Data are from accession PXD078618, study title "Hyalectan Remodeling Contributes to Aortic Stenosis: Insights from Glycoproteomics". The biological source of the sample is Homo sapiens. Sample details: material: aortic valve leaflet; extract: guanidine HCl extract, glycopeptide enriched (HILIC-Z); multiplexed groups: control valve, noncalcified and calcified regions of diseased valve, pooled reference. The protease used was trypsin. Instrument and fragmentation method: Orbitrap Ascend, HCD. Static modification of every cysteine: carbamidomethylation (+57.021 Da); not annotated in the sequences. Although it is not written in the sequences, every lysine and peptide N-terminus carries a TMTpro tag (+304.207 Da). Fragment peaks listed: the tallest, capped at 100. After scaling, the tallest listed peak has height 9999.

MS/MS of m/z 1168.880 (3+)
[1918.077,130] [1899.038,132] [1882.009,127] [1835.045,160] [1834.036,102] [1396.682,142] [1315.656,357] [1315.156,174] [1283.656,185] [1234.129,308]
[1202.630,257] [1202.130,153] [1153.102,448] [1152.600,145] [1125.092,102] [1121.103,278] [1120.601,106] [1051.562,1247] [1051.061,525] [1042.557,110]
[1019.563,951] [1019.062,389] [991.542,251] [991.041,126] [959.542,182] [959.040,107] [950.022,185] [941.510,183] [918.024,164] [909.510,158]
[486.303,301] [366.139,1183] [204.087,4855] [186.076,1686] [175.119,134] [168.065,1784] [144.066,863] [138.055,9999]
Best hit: no reliable match
Observed mass: 3503.618 Da